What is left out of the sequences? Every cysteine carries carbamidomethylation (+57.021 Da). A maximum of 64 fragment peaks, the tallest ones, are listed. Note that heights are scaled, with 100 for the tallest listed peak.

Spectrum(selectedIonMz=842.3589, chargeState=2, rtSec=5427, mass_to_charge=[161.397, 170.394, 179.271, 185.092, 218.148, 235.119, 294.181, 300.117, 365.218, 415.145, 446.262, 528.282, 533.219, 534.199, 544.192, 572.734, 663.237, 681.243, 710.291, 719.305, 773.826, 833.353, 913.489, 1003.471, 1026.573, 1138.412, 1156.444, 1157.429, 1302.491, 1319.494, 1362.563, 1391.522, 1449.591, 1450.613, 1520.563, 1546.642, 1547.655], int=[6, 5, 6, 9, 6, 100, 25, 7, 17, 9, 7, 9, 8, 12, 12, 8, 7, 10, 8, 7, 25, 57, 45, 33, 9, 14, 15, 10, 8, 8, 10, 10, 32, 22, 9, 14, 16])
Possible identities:
* HPSDDEPFCAYAFK, 99%
Modifications: only the fixed ones
Formula: C76H102N18O24S
Calculated monoisotopic mass: 1682.7035 Da
Precursor mass error: -0.2 ppm
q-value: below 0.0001
Species: Aquifex aeolicus
Precursor neutral mass: 1682.703 Da
Residues the ladder does not order: D4-E6, P7-A10, F13-K14
Annotation:
294.18,y2
365.22,y3
528.28,y4
1003.47,y8
1362.56,y11
1449.59,y12
1546.64,y13
773.83,y13 2+
235.12,b2
681.24,b6
1156.44,b10
1319.49,b11
534.20,b5-H2O
663.24,b6-H2O
1138.41,b10-H2O
833.35,precursor-H2O 2+
185.09,internal-PS
300.12,internal-PSD
415.15,internal-PSDD
710.29,internal-PFCAYA
1547.66,y13 iso1

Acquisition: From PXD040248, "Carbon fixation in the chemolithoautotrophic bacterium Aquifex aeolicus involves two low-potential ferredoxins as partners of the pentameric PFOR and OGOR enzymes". In terms of species, the sample is from Aquifex aeolicus. The sample: strain: VF5; material: cells; medium: SME mineral medium with H2/CO2 and thiosulfate; time: late exponential phase; extract: soluble fraction. Digestion: trypsin. Fragmentation was carried out by HCD, with Q Exactive as the instrument.